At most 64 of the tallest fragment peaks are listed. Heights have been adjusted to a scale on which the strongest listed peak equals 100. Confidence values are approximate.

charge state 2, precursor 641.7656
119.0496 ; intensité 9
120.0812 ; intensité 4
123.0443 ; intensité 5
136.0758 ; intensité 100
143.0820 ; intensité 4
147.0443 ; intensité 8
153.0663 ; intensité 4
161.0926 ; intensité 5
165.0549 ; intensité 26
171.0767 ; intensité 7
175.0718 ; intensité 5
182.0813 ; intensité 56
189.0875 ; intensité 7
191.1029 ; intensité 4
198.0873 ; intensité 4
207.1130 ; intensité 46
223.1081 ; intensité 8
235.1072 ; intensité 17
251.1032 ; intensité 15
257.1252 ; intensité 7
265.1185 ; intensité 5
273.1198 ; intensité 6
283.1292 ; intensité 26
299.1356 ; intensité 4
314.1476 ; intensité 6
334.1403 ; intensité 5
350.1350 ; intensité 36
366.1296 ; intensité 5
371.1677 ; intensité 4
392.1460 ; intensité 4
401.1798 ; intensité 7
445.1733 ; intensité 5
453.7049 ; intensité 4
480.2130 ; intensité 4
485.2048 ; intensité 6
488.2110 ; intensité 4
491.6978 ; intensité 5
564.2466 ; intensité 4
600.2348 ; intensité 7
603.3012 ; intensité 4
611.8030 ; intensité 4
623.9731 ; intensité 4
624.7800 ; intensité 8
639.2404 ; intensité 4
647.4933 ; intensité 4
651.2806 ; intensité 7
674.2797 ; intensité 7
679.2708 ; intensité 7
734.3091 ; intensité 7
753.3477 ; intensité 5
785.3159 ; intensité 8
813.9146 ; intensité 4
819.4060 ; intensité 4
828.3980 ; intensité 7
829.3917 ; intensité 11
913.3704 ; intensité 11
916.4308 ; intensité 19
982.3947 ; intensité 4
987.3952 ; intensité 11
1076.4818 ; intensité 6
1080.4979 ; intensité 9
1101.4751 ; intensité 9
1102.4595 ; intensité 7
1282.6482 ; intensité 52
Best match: YADYSGQQSTY (confidence 99%)
Backbone bonds with an ion: 7 of 10
Protein's organism: Homo sapiens
Precursor neutral mass: 1281.517 Da
Order not shown by the fragments: Y1-A2, Y4-S5, G6-Q7
Interpreted peaks:
- imm(Y), 136.08
- internal ST-CO, 161.09
- internal ST-H2O, 171.08
- y1, 182.08
- internal ST, 189.09
- a2, 207.11
- internal YS-CO, 223.11
- b2, 235.11
- internal YS, 251.10
- internal QQ, 257.13
- y2-H2O, 265.12
- internal SGQ, 273.12
- y2, 283.13
- internal GQQ, 314.15
- b3, 350.14
- internal DYS, 366.13
- internal SGQQ, 401.18
- y4-H2O, 480.21
- b5, 600.23
- b6-H2O, 639.24
- b7, 785.32
- b8, 913.37
- b9-H2O, 982.39

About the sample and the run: The sample was taken from Homo sapiens. Experimental condition: material: primary tumor tissue (colon); clinical group: colorectal adenocarcinoma; extract: HLA class I peptides (W6/32 immunoprecipitation). Enzyme field: none; sample not digested. These spectra were measured on Orbitrap Ascend.